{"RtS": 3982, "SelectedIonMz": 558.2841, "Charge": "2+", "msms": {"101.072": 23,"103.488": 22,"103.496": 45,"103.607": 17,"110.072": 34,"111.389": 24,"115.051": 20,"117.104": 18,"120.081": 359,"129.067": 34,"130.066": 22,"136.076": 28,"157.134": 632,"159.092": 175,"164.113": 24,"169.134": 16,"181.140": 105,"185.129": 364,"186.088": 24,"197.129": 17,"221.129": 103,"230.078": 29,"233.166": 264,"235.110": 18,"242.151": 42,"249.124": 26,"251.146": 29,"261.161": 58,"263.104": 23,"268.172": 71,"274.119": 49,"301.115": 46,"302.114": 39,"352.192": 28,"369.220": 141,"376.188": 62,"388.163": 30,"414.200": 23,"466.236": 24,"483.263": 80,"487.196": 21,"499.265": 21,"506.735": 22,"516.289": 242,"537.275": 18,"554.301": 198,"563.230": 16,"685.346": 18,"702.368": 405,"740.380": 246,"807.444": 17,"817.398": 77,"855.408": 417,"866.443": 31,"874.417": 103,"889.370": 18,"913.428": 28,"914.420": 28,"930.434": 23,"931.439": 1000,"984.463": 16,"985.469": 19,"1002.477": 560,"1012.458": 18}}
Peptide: LAGGDWFTSR[Label:13C(6)] 0.99
Mods: a heavy SILAC label on R10; Chemical formula: C44[13C]6H72N14O15; Theoretical neutral mass: 1114.5503 Da; Precursor mass error: +3.0 ppm; Intensity explained: 73%; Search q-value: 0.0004; Source protein: Serine/threonine-protein phosphatase 2A 65 kDa regulatory subunit A alpha isoform (PPP2R1A, P30153); Residues: 135-144; Protein's organism: Homo sapiens
Matched peaks: {"y1": 181.140, "y2": 268.172, "y3": 369.220, "y4": 516.289, "y5": 702.368, "y6": 817.398, "y7": 874.417, "y8": 931.439, "y9": 1002.477, "b2": 185.129, "b3": 242.151, "b5": 414.200, "y1-17": 164.113, "y2-17": 251.146, "y3-17": 352.192, "y4-17": 499.265, "y5-17": 685.346, "y8-18": 913.428, "y8-17": 914.420, "y9-18": 984.463, "a2": 157.134, "int. AG-28": 101.072, "int. GG": 115.051, "int. AG": 129.067, "int. AGG": 186.088, "int. FT-28": 221.129, "int. GGD": 230.078, "int. FT": 249.124, "int. DW-28": 274.119, "int. AGGD": 301.115, "int. DW": 302.114, "imm(F)": 120.081, "imm(W)": 159.092, "y9-18+i": 985.469}

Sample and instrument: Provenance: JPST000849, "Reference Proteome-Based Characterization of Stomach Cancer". Organism of origin: Homo sapiens. Gastric cancer cell lysates mixed with a heavy SILAC-labelled reference proteome, digested, peptides fractionated, and fractions analysed by LC-MS/MS on a Q Exactive. Conditions of this sample: strain: SNU-16; material: cells; health: stomach cancer; fraction: fraction 6. Enzyme used for proteolysis: trypsin. Data were collected with HCD fragmentation on Q Exactive.